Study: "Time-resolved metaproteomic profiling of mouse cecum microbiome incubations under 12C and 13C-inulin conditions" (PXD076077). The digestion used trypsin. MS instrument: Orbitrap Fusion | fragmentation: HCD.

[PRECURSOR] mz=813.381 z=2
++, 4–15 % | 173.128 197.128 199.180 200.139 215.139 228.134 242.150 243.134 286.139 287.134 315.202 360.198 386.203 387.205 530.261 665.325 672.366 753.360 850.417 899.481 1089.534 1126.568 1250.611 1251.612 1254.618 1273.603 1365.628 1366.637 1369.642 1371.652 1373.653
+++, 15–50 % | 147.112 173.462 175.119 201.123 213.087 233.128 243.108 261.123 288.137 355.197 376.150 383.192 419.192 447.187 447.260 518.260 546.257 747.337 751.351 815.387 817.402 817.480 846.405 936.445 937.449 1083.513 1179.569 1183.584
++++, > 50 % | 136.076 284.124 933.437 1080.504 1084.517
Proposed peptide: YPDAVFSVSNGENAR (firm, 99%)
Calculated mass: 1624.7481 Da
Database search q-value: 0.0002
Observed mass: 1624.747 Da
Order taken from the database: Y1-P2, S9-N10, G11-E12, N13-A14
Ion assignments: 1080.504 b10, 284.124 internal PDA, 136.076 imm Y, 933.437 y9, 518.260 a5, 447.187 b4, 383.192 internal PDAV, 376.150 b3, 747.337 y7, 233.128 a2, 175.119 y1, 1179.569 y11, 546.257 b5, 419.192 a4, 261.123 b2, 846.405 y8, 1251.612 y12+i, 1366.637 y13+i, 1250.611 y12, 286.139 internal DAV, 360.198 y3, 1365.628 y13, 530.261 internal PDAVF